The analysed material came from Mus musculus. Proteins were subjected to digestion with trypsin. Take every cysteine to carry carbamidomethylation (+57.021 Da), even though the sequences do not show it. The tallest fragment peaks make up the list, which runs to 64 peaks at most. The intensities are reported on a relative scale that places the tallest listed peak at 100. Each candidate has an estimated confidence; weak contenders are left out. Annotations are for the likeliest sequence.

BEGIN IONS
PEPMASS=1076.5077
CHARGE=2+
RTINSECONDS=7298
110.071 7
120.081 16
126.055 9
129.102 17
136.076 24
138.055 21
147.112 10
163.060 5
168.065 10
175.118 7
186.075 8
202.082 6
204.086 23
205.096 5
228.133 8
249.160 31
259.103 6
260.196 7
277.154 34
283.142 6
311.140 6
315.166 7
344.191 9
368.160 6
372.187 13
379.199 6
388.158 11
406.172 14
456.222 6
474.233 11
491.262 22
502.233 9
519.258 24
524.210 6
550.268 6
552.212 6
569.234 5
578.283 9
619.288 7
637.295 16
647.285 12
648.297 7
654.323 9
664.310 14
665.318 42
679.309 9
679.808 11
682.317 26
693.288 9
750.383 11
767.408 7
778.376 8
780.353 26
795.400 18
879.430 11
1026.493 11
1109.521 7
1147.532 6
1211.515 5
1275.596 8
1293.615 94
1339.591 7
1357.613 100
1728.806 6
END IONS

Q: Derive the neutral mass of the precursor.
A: Multiplying (m/z − 1.00728) by 2 gives a neutral mass of 2151.001 Da.

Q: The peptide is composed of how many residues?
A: The peptide is 19 residues long.

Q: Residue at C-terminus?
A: Lysine, written K.

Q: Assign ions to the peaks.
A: 1357.613 (y12) | 1293.615 (y12-CH4SO) | 665.318 (y6) | 277.154 (b2) | 249.160 (a2) | 682.317 (b6) | 780.353 (y7) | 136.076 (imm. Y) | 491.262 (y4) | 795.400 (b7) | 129.102 (y1-H2O) | 120.081 (imm. F) | 664.310 (b6-H2O) | 406.172 (int. FGSN) | 372.187 (int. GSNI) | 879.430 (y8) | 474.233 (y4-NH3) | 1026.493 (y9) | 679.808 (y12++ 13C) | 147.112 (y1) | 654.323 (a6) | 679.309 (y12++) | 693.288 (int. PSM(+15.99)FVD) | 778.376 (b7-NH3) | 228.133 (int. NI) | 260.196 (y2) | 315.166 (int. SNI) | 1339.591 (y12-H2O) | 1109.521 (y10-CH4SO) | 767.408 (a7) | 648.297 (y6-NH3) | 311.140 (int. YF) | 368.160 (int. YFG) | 283.142 (int. YF-CO) | 259.103 (int. GSN) | 202.082 (int. SN) | 550.268 (b5-H2O) | 1728.806 (y16) | 205.096 (int. FG)

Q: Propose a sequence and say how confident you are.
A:
- IYFGSNIPSM(+15.99)FVDSSCALK, probability 0.99

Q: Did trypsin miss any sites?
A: Count: 0.

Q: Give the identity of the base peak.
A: m/z 1357.613 is assigned as y12, that is, the last 12 residues (PSMFVDSSCALK), charge 1+.

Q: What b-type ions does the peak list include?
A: b2, b6 and b7.

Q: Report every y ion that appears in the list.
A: y1, y2, y4, y6, y7, y8, y9, y12 and y16.